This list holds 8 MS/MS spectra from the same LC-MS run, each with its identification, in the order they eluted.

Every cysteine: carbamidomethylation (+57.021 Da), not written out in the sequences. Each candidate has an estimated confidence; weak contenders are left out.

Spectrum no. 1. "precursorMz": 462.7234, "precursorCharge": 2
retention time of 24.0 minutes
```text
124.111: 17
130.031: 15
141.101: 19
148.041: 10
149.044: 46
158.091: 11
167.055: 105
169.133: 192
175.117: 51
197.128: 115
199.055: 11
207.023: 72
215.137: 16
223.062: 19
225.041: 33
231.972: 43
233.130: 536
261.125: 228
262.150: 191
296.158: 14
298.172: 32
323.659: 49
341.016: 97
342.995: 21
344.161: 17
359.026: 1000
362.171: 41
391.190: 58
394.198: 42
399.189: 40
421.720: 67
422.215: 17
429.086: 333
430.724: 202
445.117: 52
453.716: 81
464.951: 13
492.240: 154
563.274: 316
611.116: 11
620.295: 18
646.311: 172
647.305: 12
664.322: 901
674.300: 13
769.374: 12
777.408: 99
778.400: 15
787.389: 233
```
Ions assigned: y1 +R at 175.117; y2 +S at 262.150; y3 +E at 391.190; y4 +T at 492.240; y5 +A at 563.274; y6 +T at 664.322; y7 +L at 777.408; b2 +M(+15.99)L at 261.125; b3 +T at 362.171; y1-NH3 at 158.091; y6-H2O at 646.311; y6-NH3 at 647.305; y6-H2O^2+ at 323.659; b2-CH4SO at 197.128; b3-CH4SO at 298.172; b3-H2O at 344.161; a2 at 233.130; precursor-CH4SO^2+ at 430.724; precursor-H2O^2+ at 453.716; internal LT at 215.137
Putative peptide: M(+15.99)LTATESR 99%

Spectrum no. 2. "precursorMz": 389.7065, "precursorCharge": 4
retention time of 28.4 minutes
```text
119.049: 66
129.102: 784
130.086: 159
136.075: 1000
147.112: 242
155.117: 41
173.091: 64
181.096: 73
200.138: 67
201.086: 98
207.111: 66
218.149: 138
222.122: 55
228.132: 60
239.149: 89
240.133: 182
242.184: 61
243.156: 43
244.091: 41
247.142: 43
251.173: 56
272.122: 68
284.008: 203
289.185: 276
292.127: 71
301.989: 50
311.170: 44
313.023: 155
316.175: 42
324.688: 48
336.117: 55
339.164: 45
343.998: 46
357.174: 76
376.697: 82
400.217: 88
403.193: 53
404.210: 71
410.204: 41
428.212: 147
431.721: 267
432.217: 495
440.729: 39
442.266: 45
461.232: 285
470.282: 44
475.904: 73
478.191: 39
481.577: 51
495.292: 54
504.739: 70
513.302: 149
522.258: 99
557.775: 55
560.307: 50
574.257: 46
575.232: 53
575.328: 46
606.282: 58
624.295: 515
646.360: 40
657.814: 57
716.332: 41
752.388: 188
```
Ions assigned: y1 +K at 147.112; y2 +A at 218.149; y3 +A at 289.185; y4 +D at 404.210; y5 +G at 461.232; y6 +Y at 624.295; y7 +K at 752.388; y7^2+ at 376.697; y8^2+ +Q at 440.729; y9^2+ +Y at 522.258; y10^2+ +A at 557.775; y12^2+ +AE at 657.814; y13^3+ +K at 481.577; b2 +LK at 242.184; b4 +AE at 442.266; b5 +A at 513.302; y1-H2O at 129.102; y1-NH3 at 130.086; y2-H2O at 200.138; y6-H2O at 606.282; y8-H2O^2+ at 431.721; y8-NH3^2+ at 432.217; b5-H2O at 495.292; internal AE-CO at 173.091; internal AE at 201.086; internal GDA at 244.091; internal AEA at 272.122; internal YQ at 292.127; internal YGD at 336.117; internal KAEA at 400.217; immonium Y at 136.075
Putative peptide: LKAEAYQKYGDAAK 99%

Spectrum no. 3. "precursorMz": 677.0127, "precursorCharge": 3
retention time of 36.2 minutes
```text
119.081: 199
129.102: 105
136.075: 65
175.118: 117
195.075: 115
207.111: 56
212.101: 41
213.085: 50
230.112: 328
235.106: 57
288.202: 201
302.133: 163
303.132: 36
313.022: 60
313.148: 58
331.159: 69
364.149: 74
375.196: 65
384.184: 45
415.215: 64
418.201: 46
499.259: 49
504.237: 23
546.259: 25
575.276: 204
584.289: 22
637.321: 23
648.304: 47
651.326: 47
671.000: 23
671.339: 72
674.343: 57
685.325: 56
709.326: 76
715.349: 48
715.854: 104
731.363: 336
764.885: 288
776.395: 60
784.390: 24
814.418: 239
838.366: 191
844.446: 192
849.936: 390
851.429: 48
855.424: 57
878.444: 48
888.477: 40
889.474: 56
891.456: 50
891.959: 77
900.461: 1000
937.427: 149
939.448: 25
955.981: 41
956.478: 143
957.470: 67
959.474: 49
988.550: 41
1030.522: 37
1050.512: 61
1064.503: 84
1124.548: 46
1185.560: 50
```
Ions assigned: y1 +R at 175.118; y3 +AE at 375.196; y4 +E at 504.237; y5 +A at 575.276; y6 +V at 674.343; y7 +G at 731.363; y8 +I at 844.446; y9 +D at 959.474; y12^2+ +RDA at 651.326; y13^2+ +Q at 715.349; y14^2+ +V at 764.885; y15^2+ +V at 814.418; y16^2+ +A at 849.936; y17^2+ +T at 900.461; b2 +TQ at 230.112; b3 +T at 331.159; y17-H2O^2+ at 891.456; y18-NH3^2+ at 955.981; b2-H2O at 212.101; b2-NH3 at 213.085; b3-H2O at 313.148; b4-H2O at 384.184; b11-H2O^2+ at 584.289; precursor-NH3^3+ at 671.339; internal VQRD at 499.259; y17-H2O^2+ M+1 at 891.959
Putative peptide: TQTAVVQRDADIGVAEAER 99%

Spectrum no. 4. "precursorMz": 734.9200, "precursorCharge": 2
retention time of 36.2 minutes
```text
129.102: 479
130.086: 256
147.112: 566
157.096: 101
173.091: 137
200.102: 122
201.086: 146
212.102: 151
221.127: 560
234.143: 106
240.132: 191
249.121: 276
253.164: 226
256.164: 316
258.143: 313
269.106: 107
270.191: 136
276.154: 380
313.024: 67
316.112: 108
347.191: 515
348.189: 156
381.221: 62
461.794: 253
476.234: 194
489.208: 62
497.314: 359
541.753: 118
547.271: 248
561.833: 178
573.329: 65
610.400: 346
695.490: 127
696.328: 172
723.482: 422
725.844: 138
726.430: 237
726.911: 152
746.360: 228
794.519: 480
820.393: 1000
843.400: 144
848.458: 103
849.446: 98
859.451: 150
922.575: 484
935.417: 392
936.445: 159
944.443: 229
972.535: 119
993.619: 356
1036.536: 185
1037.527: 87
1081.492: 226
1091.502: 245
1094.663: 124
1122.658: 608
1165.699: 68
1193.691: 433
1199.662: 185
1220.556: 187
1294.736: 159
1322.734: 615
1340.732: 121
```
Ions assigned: y1 +K at 147.112; y2 +E at 276.154; y3 +A at 347.191; y4 +E at 476.234; y5 +A at 547.271; y7 +AQ at 746.360; y8 +L at 859.451; y9 +L at 972.535; y11 +QV at 1199.662; b4 at 497.314; b5 +L at 610.400; b6 +L at 723.482; b7 +A at 794.519; b8 +Q at 922.575; b8^2+ at 461.794; b9 +A at 993.619; b10 +E at 1122.658; b10^2+ at 561.833; b11 +A at 1193.691; b12 +E at 1322.734; y1-H2O at 129.102; y1-NH3 at 130.086; y2-H2O at 258.143; a10 at 1094.663; a11 at 1165.699; a12 at 1294.736; internal AE-CO at 173.091; internal AQ at 200.102; internal AE at 201.086
Putative peptide: (+42.01)-VKQVLLAQAEAEK 99%

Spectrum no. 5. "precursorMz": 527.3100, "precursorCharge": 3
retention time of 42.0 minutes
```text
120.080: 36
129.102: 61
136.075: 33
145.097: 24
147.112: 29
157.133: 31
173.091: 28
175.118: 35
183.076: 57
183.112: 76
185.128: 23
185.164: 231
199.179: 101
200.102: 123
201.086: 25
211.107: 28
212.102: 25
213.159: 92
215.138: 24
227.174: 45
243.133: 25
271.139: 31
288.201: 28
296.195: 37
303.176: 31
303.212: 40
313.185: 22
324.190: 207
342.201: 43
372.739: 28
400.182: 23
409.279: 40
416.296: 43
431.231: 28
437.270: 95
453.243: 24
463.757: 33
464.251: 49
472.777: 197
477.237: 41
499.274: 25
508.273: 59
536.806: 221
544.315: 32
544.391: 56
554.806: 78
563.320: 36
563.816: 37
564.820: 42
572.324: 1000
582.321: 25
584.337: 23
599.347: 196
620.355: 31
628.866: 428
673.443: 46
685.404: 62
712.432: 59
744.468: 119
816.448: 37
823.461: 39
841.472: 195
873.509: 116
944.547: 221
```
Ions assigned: y1 +K at 147.112; y2 +R at 303.212; y3 +I at 416.296; y4 +K at 544.391; y6 +AE at 744.468; y6^2+ at 372.739; y7 +E at 873.509; y8 +A at 944.547; y8^2+ at 472.777; y9^2+ +Q at 536.806; y10^2+ +A at 572.324; y11^2+ +L at 628.866; y12^2+ +L at 685.404; b2 +(-17.03)-QV at 211.107; b3 +L at 324.190; b4 +L at 437.270; y1-H2O at 129.102; y10-H2O^2+ at 563.320; y10-NH3^2+ at 563.816; y11-NH3^2+ at 620.355; a2 at 183.112; a3 at 296.195; a4 at 409.279; internal LA-CO at 157.133; internal AE-CO at 173.091; internal AE-H2O at 183.076; internal LA at 185.128; internal VL-CO at 185.164; internal LL-CO at 199.179; internal AQ at 200.102; internal AE at 201.086; internal VL at 213.159; internal LL at 227.174; internal AQA at 271.139; internal LAQ at 313.185; internal AQAE at 400.182
Putative peptide: (-17.03)-QVLLAQAEAEKIRK 99%

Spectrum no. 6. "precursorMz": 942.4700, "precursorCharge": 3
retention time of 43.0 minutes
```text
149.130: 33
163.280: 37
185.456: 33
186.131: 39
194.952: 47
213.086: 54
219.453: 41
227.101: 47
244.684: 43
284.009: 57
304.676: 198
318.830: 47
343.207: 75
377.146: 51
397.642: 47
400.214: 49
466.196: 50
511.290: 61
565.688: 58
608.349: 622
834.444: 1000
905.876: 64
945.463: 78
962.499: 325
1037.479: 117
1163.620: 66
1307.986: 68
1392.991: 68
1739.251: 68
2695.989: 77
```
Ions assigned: y3 +PAR at 343.207; y5 +PA at 511.290; y6 +P at 608.349; y6^2+ at 304.676; y8 +PE at 834.444; y9 +Q at 962.499; b4 at 400.214; b11 at 1037.479; y9-NH3 at 945.463; internal PD at 213.086; internal PE at 227.101
Putative peptide: ALSQPEAGPGEPDQLTASLQPEPPAPAR with an M+1 precursor 85%

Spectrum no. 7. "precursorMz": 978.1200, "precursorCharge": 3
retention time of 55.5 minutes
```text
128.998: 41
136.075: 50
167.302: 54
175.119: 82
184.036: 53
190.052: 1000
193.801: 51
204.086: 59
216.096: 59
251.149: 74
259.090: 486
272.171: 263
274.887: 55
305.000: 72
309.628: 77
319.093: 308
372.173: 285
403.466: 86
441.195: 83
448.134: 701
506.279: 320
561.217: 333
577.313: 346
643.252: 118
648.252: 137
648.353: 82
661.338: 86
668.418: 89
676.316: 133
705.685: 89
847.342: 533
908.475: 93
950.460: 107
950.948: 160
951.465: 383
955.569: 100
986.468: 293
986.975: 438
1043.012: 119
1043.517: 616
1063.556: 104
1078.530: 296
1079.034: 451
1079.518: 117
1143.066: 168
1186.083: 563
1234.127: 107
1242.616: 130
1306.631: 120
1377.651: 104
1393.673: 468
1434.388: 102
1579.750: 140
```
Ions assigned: y1 +R at 175.119; y2 +P at 272.171; y4 +PH at 506.279; y5 +A at 577.313; y6 +A at 648.353; y9 +NST at 950.460; y10 +L at 1063.556; y12 +QD at 1306.631; y13 +S at 1393.673; y15 +SV at 1579.750; y18^2+ +SSF at 950.948; y19^2+ +A at 986.468; y20^2+ +L at 1043.012; y21^2+ +A at 1078.530; y23^2+ +SQ at 1186.083; y24^2+ +L at 1242.616; internal EEL at 372.173; y19^2+ M+1 at 986.975; y21^2+ M+1 at 1079.034
Putative peptide: (+43.01)-M(+15.99)EELSQALASSFSVSQDLNSTAAPHPR 99%

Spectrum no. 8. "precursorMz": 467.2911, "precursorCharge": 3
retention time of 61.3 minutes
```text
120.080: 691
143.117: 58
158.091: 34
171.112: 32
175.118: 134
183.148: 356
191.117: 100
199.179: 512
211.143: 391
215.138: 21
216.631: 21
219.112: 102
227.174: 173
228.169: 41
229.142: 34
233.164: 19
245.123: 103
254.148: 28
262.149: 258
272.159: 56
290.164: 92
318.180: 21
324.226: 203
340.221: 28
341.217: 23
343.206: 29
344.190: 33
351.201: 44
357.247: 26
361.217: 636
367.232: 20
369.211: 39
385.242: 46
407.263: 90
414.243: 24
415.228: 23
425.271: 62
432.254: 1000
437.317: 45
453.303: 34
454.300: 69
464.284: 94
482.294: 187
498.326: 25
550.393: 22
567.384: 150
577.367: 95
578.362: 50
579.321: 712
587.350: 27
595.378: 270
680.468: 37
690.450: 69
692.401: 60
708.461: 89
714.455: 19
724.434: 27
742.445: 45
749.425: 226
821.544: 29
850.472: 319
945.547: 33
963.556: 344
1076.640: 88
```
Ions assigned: y1 +R at 175.118; y2 +S at 262.149; y3 +V at 361.217; y4 +A at 432.254; y4^2+ at 216.631; y5 +F at 579.321; y5^2+ at 290.164; y6 +L at 692.401; y7 +G at 749.425; y8 +T at 850.472; y9 +L at 963.556; y10 +L at 1076.640; y11^2+ +P at 587.350; b2 +LL at 227.174; b3 +P at 324.226; b5 +LL at 550.393; b7 +TG at 708.461; b8 +L at 821.544; y1-NH3 at 158.091; y2-NH3 at 245.123; y3-H2O at 343.206; y3-NH3 at 344.190; y4-H2O at 414.243; y4-NH3 at 415.228; y9-H2O at 945.547; b7-H2O at 690.450; a2 at 199.179; a7 at 680.468; internal GL-CO at 143.117; internal GL at 171.112; internal LP-CO at 183.148; internal FA-CO at 191.117; internal LP at 211.143; internal LT at 215.138; internal FA at 219.112; internal LTG-H2O at 254.148; internal LTG at 272.159; internal GLF at 318.180; internal LLTG at 385.242; internal PLLT at 425.271; internal PLLTG at 482.294; internal PLLTGL at 595.378; immonium F at 120.080
Putative peptide: LLPLLTGLFAVSR 99%

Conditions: The material is from Homo sapiens. enzyme=trypsin. The fragmentation method was HCD.